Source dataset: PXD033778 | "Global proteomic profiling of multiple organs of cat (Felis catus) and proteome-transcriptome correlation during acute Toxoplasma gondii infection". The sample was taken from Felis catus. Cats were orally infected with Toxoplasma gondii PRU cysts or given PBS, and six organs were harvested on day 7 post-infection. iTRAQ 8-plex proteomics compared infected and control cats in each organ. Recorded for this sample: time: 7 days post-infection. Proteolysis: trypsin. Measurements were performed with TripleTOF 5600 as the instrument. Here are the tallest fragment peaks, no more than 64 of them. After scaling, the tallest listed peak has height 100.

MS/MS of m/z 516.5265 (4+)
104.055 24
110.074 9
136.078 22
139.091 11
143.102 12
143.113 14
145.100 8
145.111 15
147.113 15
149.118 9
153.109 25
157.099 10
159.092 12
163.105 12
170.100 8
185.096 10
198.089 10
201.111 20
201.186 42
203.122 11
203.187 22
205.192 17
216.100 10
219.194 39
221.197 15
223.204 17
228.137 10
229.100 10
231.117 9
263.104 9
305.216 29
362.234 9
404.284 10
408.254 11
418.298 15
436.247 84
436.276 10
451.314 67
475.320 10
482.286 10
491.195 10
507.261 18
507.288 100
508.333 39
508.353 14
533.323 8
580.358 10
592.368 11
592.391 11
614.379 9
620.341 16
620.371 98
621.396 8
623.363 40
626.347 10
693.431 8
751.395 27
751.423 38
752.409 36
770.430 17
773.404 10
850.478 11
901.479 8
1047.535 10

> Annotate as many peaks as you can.
507.288 b2 | 620.371 b3 | 436.247 b1 | 451.314 y1 | 623.363 y3 | 508.333 y2 | 770.430 y4 | 592.368 a3 | 850.478 b5 | 408.254 a1 | 203.122 int. MV-28 | 491.195 int. PMFD | 229.100 int. PM | 231.117 int. MV | 901.479 y5

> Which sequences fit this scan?
1. [iTRAQ8plex]-MAIMVQSPMFDGK[iTRAQ8plex] 99%